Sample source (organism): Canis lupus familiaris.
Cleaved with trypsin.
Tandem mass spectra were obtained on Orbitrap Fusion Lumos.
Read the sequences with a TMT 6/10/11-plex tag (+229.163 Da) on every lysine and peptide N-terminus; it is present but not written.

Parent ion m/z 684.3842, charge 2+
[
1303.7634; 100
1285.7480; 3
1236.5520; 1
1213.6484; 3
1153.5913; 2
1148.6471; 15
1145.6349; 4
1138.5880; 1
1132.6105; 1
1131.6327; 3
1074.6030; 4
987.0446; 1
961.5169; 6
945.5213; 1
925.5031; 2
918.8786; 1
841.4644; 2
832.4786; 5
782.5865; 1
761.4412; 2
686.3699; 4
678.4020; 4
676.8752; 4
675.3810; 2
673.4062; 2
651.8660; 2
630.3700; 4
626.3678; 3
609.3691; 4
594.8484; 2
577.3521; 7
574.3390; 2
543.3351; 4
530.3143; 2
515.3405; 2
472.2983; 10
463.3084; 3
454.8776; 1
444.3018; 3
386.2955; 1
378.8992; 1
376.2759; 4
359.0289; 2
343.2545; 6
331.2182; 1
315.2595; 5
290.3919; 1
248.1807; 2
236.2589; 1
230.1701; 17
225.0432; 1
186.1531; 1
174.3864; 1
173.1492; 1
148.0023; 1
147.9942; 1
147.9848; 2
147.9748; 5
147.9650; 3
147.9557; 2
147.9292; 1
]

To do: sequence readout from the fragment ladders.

A precursor at m/z 684.3842 with charge 2+ means a neutral mass of 1366.754 Da.

We read the y series from the C-terminus, starting from water plus a proton (19.018):
y1 376.2759: +357.2581 = K(+229.16)
y2 463.3084: +87.0325 = S
y3 577.3521: +114.0437 = N
y4 678.4020: +101.0499 = T
From: last y ion; to: whole peptide (MH+); difference: 689.36 = a gap (residues unknown)

b ions: N-terminus first, starting mass one proton (1.007):
b1 343.2545: +342.2472 = L/I with the terminal +229.16
b2 472.2983: +129.0438 = E
b3 543.3351: +71.0368 = A

Across the two ladders, b 543.3351 to the complement of y 678.4020: 147.03 = M(+15.99)

Result: LEAM[Oxidation]TNSK, 1366.753 Da (calculated). These steps cannot tell L from I.

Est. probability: 0.99
Ion assignments:
- 230.1701: whole tag
- 315.2595: a(1)+
- 343.2545: b(1)+
- 376.2759: y(1)+
- 444.3018: a(2)+
- 463.3084: y(2)+
- 472.2983: b(2)+
- 515.3405: a(3)+
- 543.3351: b(3)+
- 577.3521: y(3)+
- 626.3678: b(4)-CH4SO+
- 675.3810: prec-H2O++
- 678.4020: y(4)+
- 761.4412: y(5)-CH4SO+
- 832.4786: y(6)-CH4SO+
- 841.4644: b(6)-CH4SO+
- 961.5169: y(7)-CH4SO+